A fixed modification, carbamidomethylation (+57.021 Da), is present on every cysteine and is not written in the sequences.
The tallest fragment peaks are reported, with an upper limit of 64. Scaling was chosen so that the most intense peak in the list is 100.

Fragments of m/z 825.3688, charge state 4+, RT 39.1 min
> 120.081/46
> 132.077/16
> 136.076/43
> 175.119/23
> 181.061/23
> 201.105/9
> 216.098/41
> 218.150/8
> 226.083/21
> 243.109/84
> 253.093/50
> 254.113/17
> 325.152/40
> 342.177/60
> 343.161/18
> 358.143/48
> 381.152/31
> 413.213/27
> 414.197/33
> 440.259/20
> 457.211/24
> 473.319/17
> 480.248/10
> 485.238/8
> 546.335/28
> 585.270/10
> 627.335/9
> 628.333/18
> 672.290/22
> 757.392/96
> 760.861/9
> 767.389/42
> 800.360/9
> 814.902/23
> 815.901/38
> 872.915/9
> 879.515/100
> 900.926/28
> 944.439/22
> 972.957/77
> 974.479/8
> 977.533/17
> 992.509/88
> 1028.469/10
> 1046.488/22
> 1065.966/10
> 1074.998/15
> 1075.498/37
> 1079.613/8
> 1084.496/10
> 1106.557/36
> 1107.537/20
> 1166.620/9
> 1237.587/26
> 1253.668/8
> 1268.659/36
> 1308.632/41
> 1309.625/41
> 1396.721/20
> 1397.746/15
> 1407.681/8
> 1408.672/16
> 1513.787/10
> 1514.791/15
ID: SQPMEVQ[+0.9840]EGYGFGSGDDPYSSAEPHVSGVKR 0.50 / SQPMEVQEGYGFGSGDDPYSSAEPHVSGVKR via the M+1 peak 0.50
A deamidated peptide is hard to tell from a heavier isotope of the unmodified one.
From protein: Transcription intermediary factor 1-beta (TRIM28, Q13263) | Position in protein: 440-470 | Protein's organism: Homo sapiens
Peak annotations for the leading candidate: 879.515 (y8), 757.392 (y14^2), 972.957 (y19^2), 358.143 (int. PME), 120.081 (immonium F), 136.076 (immonium Y), 216.098 (b2), 1075.498 (y21^2 isotope), 546.335 (y5), 900.926 (y17^2), 457.211 (int. PMEV), 814.902 (y15^2), 175.119 (y1), 944.439 (y18^2), 1046.488 (y20^2), 672.290 (b6), 440.259 (y8^2), 1514.791 (y14 isotope), 1074.998 (y21^2), 1028.469 (y29^3), 1513.787 (y14), 1166.620 (y11), 627.335 (y12^2), 1253.668 (y12), 1079.613 (y10)

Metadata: Species: Homo sapiens. Note that fragmentation was by HCD.